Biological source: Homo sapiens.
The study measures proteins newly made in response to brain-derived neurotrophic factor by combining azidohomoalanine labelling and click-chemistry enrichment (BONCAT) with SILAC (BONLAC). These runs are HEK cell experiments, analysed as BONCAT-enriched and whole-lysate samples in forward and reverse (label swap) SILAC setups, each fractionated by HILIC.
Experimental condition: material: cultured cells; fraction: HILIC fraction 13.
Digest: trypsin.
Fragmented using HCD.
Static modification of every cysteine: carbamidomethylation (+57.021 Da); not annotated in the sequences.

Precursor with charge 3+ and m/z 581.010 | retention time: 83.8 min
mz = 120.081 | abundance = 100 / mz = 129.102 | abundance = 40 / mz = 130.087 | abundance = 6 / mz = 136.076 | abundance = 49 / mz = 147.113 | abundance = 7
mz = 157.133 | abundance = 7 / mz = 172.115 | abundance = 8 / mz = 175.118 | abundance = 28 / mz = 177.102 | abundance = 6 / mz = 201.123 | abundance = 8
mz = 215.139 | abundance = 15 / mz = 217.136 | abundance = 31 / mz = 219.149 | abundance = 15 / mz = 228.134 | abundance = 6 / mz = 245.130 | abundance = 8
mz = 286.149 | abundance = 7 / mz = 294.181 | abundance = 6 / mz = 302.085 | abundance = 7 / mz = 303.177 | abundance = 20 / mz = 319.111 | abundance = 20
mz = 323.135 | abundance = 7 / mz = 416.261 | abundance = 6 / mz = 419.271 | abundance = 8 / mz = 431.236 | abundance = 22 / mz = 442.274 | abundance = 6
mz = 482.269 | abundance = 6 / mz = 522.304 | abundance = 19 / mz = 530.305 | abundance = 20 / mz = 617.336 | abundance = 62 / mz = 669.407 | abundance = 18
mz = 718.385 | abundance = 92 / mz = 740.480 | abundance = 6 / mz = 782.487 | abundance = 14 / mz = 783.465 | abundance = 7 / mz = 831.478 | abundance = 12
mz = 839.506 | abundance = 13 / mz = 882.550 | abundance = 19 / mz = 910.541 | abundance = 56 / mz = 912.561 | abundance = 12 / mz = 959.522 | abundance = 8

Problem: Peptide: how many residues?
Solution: A total of 16 residues.

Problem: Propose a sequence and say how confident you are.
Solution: VNRLSVLGAITSVQQR
P(correct): 99%

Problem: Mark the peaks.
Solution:
m/z 175.118: y1
m/z 303.177: y2
m/z 431.236: y3
m/z 530.305: y4
m/z 617.336: y5
m/z 718.385: y6
m/z 831.478: y7
m/z 959.522: y9
m/z 669.407: b6
m/z 782.487: b7
m/z 839.506: b8
m/z 910.541: b9
m/z 286.149: y2-NH3
m/z 177.102: b3-NH3 2+
m/z 882.550: a9
m/z 201.123: internal LS
m/z 215.139: internal IT
m/z 228.134: internal VQ

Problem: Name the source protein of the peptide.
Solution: Eukaryotic peptide chain release factor subunit 1 (ETF1, P62495), residues 66 to 81.

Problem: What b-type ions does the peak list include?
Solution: b6, b7, b8 and b9.

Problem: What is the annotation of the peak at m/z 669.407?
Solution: Peak m/z 669.407 -> b6: the first 6 residues (VNRLSV), charge 1+.